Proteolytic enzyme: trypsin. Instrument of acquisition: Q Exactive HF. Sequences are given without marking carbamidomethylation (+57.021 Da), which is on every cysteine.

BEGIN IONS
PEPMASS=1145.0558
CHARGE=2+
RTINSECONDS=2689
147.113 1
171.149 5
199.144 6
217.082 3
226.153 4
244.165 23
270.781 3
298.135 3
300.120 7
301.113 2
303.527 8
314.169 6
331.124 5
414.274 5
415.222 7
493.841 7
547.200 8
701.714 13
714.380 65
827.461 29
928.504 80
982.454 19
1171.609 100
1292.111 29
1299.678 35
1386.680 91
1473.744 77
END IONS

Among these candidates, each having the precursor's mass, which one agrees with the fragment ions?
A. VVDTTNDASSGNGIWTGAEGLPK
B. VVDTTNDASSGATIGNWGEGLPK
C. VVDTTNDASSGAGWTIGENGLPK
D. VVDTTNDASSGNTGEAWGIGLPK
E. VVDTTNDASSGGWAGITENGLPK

Select C (VVDTTNDASSGAGWTIGENGLPK). Matched b and y ion counts: 9 for A, 10 for B, 13 for C, 9 for D and 10 for E.

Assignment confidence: 99%
Annotated peaks: 147.113 y1+, 171.149 a2+, 199.144 b2+, 217.082 internal DT, 226.153 y2-H2O+, 244.165 y2+, 301.113 internal NDA, 314.169 b3+, 331.124 internal TND, 414.274 y4+, 415.222 b4+, 714.380 y7+, 827.461 y8+, 928.504 y9+, 1171.609 y11+, 1299.678 y13+, 1386.680 y14+, 1473.744 y15+